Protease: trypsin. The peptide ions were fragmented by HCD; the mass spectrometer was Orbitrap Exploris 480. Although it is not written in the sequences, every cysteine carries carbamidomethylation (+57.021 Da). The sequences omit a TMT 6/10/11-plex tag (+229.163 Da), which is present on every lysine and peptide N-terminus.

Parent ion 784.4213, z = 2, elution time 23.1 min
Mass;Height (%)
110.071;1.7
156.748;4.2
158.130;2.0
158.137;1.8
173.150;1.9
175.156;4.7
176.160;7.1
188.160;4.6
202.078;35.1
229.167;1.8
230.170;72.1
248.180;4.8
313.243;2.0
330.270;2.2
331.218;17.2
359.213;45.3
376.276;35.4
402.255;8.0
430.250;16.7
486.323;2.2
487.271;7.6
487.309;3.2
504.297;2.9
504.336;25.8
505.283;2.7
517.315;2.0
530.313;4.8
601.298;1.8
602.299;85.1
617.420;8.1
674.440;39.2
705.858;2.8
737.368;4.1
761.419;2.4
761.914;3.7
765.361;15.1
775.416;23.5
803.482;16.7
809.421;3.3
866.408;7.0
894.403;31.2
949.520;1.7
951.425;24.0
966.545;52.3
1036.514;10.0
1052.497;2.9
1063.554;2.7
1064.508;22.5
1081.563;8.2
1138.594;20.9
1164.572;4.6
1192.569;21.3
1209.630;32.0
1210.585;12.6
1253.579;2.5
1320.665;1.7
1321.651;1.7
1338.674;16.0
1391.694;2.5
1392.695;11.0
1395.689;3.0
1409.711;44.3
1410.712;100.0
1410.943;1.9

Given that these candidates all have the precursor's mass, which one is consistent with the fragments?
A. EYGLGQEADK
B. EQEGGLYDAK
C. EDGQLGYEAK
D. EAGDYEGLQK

D

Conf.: high
Assignments: 230.170 intact tag | 331.218 a1 | 359.213 b1 | 376.276 y1 | 402.255 a2 | 430.250 b2 | 486.323 y2-H2O | 487.271 b3 | 487.309 y2-NH3 | 504.336 y2 | 602.299 b4 | 617.420 y3 | 674.440 y4 | 737.368 a5 | 765.361 b5 | 775.416 precursor-H2O^2+ | 803.482 y5 | 866.408 a6 | 894.403 b6 | 949.520 y6-NH3 | 951.425 b7 | 966.545 y6 | 1036.514 a8 | 1063.554 y7-H2O | 1064.508 b8 | 1081.563 y7 | 1138.594 y8 | 1164.572 a9 | 1192.569 b9 | 1209.630 y9